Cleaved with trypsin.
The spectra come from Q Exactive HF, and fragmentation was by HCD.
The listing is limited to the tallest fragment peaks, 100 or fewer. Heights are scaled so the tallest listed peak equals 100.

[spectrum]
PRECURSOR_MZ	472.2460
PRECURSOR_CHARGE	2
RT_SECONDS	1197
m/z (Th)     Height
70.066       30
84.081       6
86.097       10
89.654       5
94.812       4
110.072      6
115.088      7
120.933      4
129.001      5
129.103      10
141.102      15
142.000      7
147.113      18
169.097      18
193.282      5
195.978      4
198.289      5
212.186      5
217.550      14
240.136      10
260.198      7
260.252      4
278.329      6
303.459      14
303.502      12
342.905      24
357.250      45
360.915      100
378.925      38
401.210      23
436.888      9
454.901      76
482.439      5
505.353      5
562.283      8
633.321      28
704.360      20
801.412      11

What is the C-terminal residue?
K (lysine).

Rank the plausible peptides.
AAPAAGGATEK - almost certain, 99%

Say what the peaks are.
imm. P 70.066
imm. K-17 84.081
a2 115.088
y1-18 129.103
y1 147.113
b3 240.136
y9(2+) 401.210
y6 562.283
y7 633.321
y8 704.360
y9 801.412

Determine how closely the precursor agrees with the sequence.
With a calculated m/z of 472.2458, the error comes to +0.4 ppm.

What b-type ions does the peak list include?
b3.

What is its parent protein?
Large ribosomal subunit protein uL10 (RpLP0, P19889), residues 283 to 293.